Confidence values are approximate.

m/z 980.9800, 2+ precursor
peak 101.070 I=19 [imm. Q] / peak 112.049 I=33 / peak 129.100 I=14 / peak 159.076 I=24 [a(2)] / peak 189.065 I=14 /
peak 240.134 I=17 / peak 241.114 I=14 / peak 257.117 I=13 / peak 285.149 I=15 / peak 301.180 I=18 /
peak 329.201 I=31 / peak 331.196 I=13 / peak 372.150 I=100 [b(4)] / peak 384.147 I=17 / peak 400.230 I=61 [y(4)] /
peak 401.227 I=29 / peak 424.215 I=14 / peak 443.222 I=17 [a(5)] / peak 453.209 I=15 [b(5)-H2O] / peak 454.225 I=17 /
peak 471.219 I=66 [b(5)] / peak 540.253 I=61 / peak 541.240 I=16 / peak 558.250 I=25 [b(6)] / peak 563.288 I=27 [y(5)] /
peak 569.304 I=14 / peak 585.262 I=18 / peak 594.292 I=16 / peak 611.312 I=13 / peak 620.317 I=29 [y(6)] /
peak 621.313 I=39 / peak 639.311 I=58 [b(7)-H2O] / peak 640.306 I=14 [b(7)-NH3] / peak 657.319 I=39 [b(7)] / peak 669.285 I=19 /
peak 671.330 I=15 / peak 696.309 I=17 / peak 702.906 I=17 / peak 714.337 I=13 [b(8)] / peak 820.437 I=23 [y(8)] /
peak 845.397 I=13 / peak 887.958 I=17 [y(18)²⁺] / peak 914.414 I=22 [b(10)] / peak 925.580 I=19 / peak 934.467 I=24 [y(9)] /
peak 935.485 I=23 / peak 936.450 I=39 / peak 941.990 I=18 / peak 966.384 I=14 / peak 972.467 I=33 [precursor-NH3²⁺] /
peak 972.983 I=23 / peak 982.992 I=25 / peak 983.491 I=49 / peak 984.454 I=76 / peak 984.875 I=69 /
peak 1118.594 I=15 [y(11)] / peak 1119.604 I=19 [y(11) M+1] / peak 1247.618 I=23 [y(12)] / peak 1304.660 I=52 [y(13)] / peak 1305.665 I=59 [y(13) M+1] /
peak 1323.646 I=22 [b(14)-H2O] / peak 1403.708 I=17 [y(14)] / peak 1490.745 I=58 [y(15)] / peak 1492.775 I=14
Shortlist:
* DAQGVSVGEALNSIGYAGPR 99%
PTMs: none
Chemical formula: C83H133N25O30
Error: -10.0 ppm
Backbone bonds with an ion: 13 of 19
Taxon: Pseudomonas putida
Neutral mass: 1959.945 Da
Residues whose order the peaks leave open: D1-A2, Q3-G4, S13-I14, A17-R20

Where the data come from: Organism of origin: Pseudomonas putida KT2440. The sample: strain: KT2440; material: cell pellet; time: 10 hours. The protein sample was treated with trypsin for digestion. Acquisition was done on 6550 iFunnel Q-TOF LC/MS.